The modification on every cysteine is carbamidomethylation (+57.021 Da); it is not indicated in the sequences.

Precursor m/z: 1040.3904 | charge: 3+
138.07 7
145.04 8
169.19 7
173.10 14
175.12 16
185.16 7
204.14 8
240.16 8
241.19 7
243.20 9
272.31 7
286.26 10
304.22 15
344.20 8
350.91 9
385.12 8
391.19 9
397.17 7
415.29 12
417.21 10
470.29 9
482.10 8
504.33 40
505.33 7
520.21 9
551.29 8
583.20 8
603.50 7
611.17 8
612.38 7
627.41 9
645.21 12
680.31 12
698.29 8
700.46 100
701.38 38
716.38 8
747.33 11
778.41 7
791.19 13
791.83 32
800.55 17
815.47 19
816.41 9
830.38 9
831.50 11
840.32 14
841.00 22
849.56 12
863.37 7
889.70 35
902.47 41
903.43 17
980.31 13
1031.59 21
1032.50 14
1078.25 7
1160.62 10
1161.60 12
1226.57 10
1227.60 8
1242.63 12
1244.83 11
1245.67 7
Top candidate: TALETES(ph)QDSAEPS(ph)GS(ph)EEESDPVSLER
Certainty: tentative
Other candidates: TALETESQDS(ph)AEPS(ph)GS(ph)EEESDPVSLER (doubtful); TALET(ph)ESQDSAEPS(ph)GS(ph)EEESDPVSLER (doubtful)
From protein: Nestin (NES, P48681); Position in protein: 1483-1509; Precursor neutral mass: 3118.149 Da
Peak assignments (top candidate):
* 145.04 = a2
* 173.10 = b2
* 175.12 = y1
* 286.26 = b3
* 304.22 = y2
* 350.91 = y6++
* 397.17 = b4-H2O
* 415.29 = b4
* 417.21 = y3
* 504.33 = y4
* 505.33 = y4 isotope
* 603.50 = y5
* 627.41 = b6-H2O
* 645.21 = b6 or y11++
* 700.46 = y6
* 701.38 = y6 isotope
* 791.83 = y14-H3PO4++
* 815.47 = y7
* 816.41 = y7 isotope
* 841.00 = y14++
* 889.70 = y15++
* 902.47 = y8
* 903.43 = y8 isotope
* 980.31 = b17++
* 1031.59 = y9
* 1032.50 = y9 isotope
* 1160.62 = y10
* 1161.60 = b21-H3PO4++

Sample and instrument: The biological material was derived from Homo sapiens. Recorded for this sample: material: formalin-fixed paraffin-embedded brain tissue; clinical group: glioblastoma multiforme. For these measurements the instrument was Orbitrap Fusion Lumos. Fragments were measured at unit resolution, so match them within 0.5 m/z.